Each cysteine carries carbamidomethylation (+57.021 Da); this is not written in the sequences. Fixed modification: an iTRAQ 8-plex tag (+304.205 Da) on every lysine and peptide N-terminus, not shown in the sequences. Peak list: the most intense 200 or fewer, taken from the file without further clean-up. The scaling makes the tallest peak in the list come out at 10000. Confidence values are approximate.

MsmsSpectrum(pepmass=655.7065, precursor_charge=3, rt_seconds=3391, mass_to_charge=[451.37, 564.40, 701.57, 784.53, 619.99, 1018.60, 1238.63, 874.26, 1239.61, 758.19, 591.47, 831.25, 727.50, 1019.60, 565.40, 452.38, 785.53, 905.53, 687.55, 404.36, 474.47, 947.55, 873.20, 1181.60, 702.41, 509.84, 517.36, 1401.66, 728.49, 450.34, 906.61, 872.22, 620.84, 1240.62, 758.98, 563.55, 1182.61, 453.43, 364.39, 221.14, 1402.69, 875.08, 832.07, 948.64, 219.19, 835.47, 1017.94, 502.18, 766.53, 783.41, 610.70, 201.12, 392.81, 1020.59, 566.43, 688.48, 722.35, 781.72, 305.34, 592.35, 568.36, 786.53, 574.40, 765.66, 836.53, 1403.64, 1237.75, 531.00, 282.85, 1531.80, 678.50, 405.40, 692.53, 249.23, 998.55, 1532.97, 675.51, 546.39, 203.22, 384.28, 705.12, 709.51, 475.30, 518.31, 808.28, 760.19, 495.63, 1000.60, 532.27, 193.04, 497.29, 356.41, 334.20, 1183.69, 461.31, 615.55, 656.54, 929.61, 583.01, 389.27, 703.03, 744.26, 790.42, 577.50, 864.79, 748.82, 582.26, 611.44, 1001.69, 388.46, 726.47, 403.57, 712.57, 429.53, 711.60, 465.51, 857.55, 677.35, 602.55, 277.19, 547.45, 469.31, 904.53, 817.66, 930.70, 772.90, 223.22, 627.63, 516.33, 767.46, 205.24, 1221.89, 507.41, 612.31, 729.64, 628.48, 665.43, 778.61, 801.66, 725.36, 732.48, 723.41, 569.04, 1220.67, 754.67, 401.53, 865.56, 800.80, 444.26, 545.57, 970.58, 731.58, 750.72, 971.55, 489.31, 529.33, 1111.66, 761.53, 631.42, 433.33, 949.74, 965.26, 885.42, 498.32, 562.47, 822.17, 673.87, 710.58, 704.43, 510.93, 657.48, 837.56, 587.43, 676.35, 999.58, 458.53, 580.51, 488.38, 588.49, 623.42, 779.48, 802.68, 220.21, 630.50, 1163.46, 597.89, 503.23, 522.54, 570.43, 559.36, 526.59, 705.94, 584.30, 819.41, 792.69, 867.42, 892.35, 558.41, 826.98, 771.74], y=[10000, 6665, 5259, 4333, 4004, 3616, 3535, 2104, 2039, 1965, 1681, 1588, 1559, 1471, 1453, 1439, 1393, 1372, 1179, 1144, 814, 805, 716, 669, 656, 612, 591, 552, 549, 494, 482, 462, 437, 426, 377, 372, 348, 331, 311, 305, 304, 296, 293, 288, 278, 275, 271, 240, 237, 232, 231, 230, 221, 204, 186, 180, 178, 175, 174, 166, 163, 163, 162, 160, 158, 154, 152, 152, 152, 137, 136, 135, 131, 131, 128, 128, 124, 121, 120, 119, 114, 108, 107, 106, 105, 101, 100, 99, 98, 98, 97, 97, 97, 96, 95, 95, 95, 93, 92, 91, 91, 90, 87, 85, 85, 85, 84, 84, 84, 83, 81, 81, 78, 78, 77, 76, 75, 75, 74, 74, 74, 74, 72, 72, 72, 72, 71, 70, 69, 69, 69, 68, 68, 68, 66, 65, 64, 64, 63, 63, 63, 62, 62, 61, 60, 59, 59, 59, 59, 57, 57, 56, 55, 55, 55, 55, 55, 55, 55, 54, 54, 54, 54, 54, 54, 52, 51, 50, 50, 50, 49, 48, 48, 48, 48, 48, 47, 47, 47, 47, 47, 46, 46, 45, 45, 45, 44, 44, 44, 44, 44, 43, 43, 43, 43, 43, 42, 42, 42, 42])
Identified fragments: 364.39 is y3++, 392.81 is y4++, 404.36 is b1, 405.40 is b1 isotope, 451.37 is y1, 452.38 is y1 isotope, 474.47 is y5++, 509.84 is b7++, 517.36 is b2, 518.31 is b2 isotope, 564.40 is y2, 565.40 is y2 isotope, 591.47 is b8++, 619.99 is b9++, 687.55 is y9-H2O++, 701.57 is b10++, 727.50 is y3, 728.49 is y3 isotope, 758.19 is b11++, 766.53 is y4-H2O, 767.46 is y4-H2O isotope, 784.53 is y4, 785.53 is y4 isotope, 905.53 is b6, 906.61 is b6 isotope, 947.55 is y5, 948.64 is y5 isotope, 1018.60 is b7, 1019.60 is b7 isotope, 1181.60 is b8, 1182.61 is b8 isotope, 1238.63 is b9, 1239.61 is b9 isotope, 1401.66 is b10, 1402.69 is b10 isotope
Peptide call: VLGTDDLYGYLK
Match confidence: very strong, 99%
Runners-up: none
Error: -5.3 ppm | Share of listed intensity explained: 73% | Backbone bonds with an ion: 8 of 11 | Measured neutral mass: 1964.098 Da

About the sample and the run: The sample was sourced from Rattus rattus. Conditions of this sample: material: INS-1E insulinoma cells; strain: INS-1E. Enzymatic digestion was performed using trypsin. Run on LTQ Orbitrap Velos, fragmented with CID. Fragment masses are of low resolution, good to about 0.5 m/z.